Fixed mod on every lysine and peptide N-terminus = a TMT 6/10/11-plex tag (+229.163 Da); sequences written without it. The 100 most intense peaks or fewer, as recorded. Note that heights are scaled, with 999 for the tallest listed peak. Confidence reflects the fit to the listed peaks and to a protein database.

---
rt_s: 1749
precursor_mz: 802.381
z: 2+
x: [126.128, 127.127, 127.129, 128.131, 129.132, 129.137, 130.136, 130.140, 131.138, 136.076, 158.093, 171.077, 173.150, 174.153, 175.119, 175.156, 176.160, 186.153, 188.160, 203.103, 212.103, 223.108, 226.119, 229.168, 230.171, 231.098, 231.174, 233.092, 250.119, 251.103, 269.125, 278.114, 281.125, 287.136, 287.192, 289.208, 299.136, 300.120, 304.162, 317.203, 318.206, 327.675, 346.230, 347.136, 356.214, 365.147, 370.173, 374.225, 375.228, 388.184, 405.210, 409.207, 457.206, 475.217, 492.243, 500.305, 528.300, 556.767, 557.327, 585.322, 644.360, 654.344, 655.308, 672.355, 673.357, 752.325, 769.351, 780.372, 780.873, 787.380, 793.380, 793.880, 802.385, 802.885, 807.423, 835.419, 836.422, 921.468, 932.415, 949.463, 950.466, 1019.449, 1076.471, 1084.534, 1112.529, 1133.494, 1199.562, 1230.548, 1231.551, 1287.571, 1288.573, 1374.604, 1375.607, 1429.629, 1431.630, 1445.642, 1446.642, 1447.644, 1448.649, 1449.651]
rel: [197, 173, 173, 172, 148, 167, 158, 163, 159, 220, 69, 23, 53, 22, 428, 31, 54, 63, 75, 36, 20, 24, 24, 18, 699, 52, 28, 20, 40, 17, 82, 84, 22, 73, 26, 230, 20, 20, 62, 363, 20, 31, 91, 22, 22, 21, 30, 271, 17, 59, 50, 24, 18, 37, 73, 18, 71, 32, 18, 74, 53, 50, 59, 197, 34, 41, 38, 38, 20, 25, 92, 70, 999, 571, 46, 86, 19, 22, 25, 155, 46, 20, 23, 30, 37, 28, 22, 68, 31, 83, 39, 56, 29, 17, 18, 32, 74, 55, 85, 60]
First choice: SGPGGSYNYSTER
Posterior probability: 99%
Lower-ranked matches: none
Chemical formula: C65[13C]4H103N18[15N]O25; Calculated mass: 1602.7477 Da; Bond coverage: 12 of 12; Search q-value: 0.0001; Source protein: Protein anoxia up-regulated (fau, C0HK95); Taxon: Drosophila melanogaster; Order taken from the database: none
Fragment ions:
ion	m/z
y_1	175.119
y_2	304.162
y_3	405.210
y_4	492.243
y_5	655.308
y_6	769.351
y_7	932.415
y_8	1019.449
y_9	1076.471
y_10	1133.494
y_11	1230.548
y_12	1287.571
b_1	317.203
b_2	374.225
b_4	528.300
b_5	585.322
b_6	672.355
b_7	835.419
b_8	949.463
b_9	1112.529
b_10	1199.562
y_1-17	158.093
y_2-17	287.136
y_3-17	388.184
y_4-17	475.217
y_6-17	752.325
b_2-18	356.214
b_6-18	654.344
a_1	289.208
a_2	346.230
a_4	500.305
a_5	557.327
a_6	644.360
a_7	807.423
a_8	921.468
a_9	1084.534
parent-18^2+	793.380
parent^2+	802.385
int. TE-28	203.103
int. GPG	212.103
int. SY-28	223.108
int. TE	231.098
int. SY-18	233.092
int. YN-28	250.119
int. SY	251.103
int. GPGG	269.125
int. YN	278.114
int. PGGS	299.136
int. SYN-18	347.136
int. SYN	365.147
imm Y	136.076
whole tag	230.171
reporter	126.128
reporter	127.127
reporter	127.129
reporter	128.131
reporter	129.132
reporter	129.137
reporter	130.136
reporter	130.140
reporter	131.138
whole tag 13C	231.174
b_1 13C	318.206
b_2 13C	375.228
b_6 13C	673.357
parent-18^2+ 13C	793.880
parent^2+ 13C	802.885
b_7 13C	836.422
b_8 13C	950.466
y_11 13C	1231.551
y_12 13C	1288.573

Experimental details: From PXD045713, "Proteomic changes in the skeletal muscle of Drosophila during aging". The sample originates from Drosophila melanogaster. Recorded for this sample: run type: fraction series; strain: w1118; material: thorax (skeletal muscle), male; mixed conditions: age 1 week and 8 weeks; fraction: 6. Proteolysis was carried out with trypsin. The spectra come from Orbitrap Fusion, and fragmentation was by HCD.